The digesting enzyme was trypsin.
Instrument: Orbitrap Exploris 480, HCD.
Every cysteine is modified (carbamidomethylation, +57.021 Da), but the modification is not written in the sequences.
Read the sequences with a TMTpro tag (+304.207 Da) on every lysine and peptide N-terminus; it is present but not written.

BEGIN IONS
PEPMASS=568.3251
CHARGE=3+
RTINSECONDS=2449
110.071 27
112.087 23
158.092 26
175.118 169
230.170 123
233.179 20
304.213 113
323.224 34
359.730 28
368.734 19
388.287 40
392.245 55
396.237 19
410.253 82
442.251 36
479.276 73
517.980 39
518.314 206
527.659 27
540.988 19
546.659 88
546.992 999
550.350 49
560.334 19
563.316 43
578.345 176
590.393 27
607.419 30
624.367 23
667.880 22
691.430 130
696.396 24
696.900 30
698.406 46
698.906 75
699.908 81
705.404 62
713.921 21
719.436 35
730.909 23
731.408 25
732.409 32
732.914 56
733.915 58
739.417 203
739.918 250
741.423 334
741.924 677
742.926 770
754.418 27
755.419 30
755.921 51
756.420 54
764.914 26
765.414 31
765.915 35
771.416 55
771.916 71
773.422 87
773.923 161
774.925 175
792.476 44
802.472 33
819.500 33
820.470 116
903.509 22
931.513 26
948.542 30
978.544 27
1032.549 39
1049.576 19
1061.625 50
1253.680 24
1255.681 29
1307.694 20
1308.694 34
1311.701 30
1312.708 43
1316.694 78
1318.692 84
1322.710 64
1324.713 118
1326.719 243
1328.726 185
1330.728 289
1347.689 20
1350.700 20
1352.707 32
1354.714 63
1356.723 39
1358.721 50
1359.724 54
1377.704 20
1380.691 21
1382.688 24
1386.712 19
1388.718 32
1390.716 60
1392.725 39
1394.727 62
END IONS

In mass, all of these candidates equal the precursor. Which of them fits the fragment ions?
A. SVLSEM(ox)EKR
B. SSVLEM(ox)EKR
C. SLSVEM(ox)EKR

Answer: B (SSVLEM(ox)EKR). In terms of matched b and y ions, the counts are 9 for A, 11 for B and 9 for C.

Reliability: very strong, 99%
Peak assignments:
112.087,immonium R-NH3
158.092,y1-NH3
175.118,y1
304.213,y2²⁺
359.730,y3-H2O²⁺
368.734,y3²⁺
392.245,b1
410.253,y4-CH4SO²⁺
442.251,y4²⁺
479.276,b2
546.992,prec-CH4SO³⁺
550.350,a3
560.334,b3-H2O
563.316,y6²⁺
578.345,b3
590.393,y2-NH3
607.419,y2
691.430,b4
719.436,y3-NH3
755.921,b8-H2O²⁺
756.420,b8-NH3²⁺
792.476,a5
819.500,y4-CH4SO
820.470,b5
903.509,b6-CH4SO
948.542,y5-CH4SO
1032.549,b7-CH4SO
1061.625,y6-CH4SO